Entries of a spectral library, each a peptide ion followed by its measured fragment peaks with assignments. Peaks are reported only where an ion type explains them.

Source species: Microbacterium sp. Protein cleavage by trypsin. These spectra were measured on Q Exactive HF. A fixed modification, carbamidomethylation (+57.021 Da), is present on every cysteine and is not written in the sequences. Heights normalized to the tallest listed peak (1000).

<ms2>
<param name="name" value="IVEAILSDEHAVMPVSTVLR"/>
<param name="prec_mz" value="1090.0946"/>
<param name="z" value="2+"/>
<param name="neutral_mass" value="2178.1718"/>
<productMz>175.120 185.165 213.160 300.157 342.203 413.240 427.257 526.324 639.414 771.473 902.514 1001.582 1002.585 1072.614 1073.616 1107.565 1178.613 1209.672 1210.681 1277.681 1338.718 1408.724 1540.771 1653.839</productMz>
<height>504 322 479 111 403 1000 106 338 98 894 709 375 470 356 459 108 168 344 345 289 121 113 291 151</height>
<ion>"y1" "a2" "b2" "internal VEA" "b3" "b4" "internal EAIL" "b5" "b6" "y7" "y8" "y9" "y9 M+1" "y10" "y10 M+1" "b10" "b11" "y11" "y11 M+1" "b12" "y12" "b13" "y14" "y15"</ion>
</ms2>
Confidence in the match: very strong

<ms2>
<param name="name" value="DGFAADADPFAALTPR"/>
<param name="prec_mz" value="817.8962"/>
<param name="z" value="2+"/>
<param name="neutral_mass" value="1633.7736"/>
<productMz>120.081 175.119 187.070 215.138 258.108 272.170 320.124 373.219 391.159 872.508 987.526 1173.579</productMz>
<height>1000 143 54 44 48 66 282 62 55 405 54 53</height>
<ion>"immonium F" "y1" "internal AD" "internal LT" "internal AAD" "y2" "b3" "y3" "b4" "y8" "y9" "y11"</ion>
</ms2>
Confidence in the match: very strong

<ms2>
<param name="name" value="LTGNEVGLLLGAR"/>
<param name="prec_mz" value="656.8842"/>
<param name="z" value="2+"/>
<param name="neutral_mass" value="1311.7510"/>
<productMz>102.056 131.082 158.093 159.077 172.072 175.119 187.144 197.129 201.123 215.139 226.083 229.120 244.093 244.167 246.157 254.150 255.109 270.182 272.161 273.121 284.197 286.152 301.115 303.178 343.162 369.178 386.206 399.236 402.163 416.262 497.236 498.221 515.251 529.346 597.291 642.433 682.421 699.453 798.520 909.554 927.563 1041.606 1081.603 1098.628 1199.673</productMz>
<height>16 221 40 157 84 152 354 60 71 207 16 35 75 52 215 101 13 11 42 86 40 18 102 213 33 54 50 29 99 160 18 67 55 204 11 100 12 1000 538 32 179 99 34 511 79</height>
<ion>"immonium E" "internal TG-CO" "y1-NH3" "internal TG" "internal GN" "y1" "a2" "b2-H2O" "internal EV-CO" "b2" "internal NE-H2O" "internal EV" "internal NE" "a3" "y2" "b3-H2O" "internal TGN-H2O" "internal VGL" "b3" "internal TGN" "internal GLL" "y3-NH3" "internal GNE" "y3" "internal NEV" "b4-NH3" "b4" "y4-NH3" "internal TGNE" "y4" "b5-H2O" "b5-NH3" "b5" "y5" "b6-NH3" "y6" "y7-NH3" "y7" "y8" "y9-H2O" "y9" "y10" "y11-NH3" "y11" "y12"</ion>
</ms2>
Confidence in the match: very strong

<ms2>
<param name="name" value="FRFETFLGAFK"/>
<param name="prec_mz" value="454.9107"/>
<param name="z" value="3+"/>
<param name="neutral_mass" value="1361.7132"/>
<productMz>120.081 129.102 130.087 147.113 171.112 294.182 422.240 535.328 580.289 681.330 828.408</productMz>
<height>1000 153 45 145 34 157 283 57 46 48 106</height>
<ion>"immonium F" "y1-H2O" "y1-NH3" "y1" "internal LG" "y2" "y4" "y5" "b4" "b5" "b6"</ion>
</ms2>
Confidence in the match: very strong